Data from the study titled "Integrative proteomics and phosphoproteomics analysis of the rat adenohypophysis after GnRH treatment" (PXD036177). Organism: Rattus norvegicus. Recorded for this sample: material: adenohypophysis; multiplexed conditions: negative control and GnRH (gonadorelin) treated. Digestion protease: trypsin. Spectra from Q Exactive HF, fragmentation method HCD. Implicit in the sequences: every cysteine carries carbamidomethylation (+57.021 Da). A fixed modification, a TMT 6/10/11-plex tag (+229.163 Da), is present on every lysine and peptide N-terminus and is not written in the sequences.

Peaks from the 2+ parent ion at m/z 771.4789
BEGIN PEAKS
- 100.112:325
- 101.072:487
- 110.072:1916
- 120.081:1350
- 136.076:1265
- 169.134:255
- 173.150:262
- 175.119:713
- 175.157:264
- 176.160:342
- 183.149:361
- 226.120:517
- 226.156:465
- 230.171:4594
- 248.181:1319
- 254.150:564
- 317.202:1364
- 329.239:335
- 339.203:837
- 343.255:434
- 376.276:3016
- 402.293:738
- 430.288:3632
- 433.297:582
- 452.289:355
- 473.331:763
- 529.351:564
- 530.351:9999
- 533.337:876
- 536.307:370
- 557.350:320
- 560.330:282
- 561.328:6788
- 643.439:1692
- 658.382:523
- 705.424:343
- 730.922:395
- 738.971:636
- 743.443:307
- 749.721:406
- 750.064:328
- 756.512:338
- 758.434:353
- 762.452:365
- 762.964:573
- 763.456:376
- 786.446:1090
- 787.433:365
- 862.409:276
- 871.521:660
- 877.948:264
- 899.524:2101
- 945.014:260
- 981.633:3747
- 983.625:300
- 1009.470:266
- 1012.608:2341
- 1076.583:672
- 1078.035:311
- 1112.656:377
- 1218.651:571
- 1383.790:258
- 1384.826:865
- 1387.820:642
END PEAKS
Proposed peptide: SLMPQIIPGK
Probability: 0.99
Also possible: -
Modifications: only the fixed ones; Elemental formula: C65[13C]8H126N14[15N]2O17S; Calculated monoisotopic mass: 1540.9417 Da; Matched intensity: 67%; Cleavages seen: 9 of 9; Protein's organism: Rattus norvegicus; Observed mass: 1540.943 Da; Residues whose order the peaks leave open: none
What each peak is: [(376.276, "y1"), (433.297, "y2"), (530.351, "y3"), (643.439, "y4"), (981.633, "y7"), (317.202, "b1"), (430.288, "b2"), (561.328, "b3"), (658.382, "b4"), (786.446, "b5"), (899.524, "b6"), (1012.608, "b7"), (402.293, "a2"), (533.337, "a3"), (762.964, "parent-NH3++"), (226.120, "PQ internal"), (339.203, "PQI internal"), (452.289, "PQII internal"), (101.072, "immonium Q"), (230.171, "whole tag")]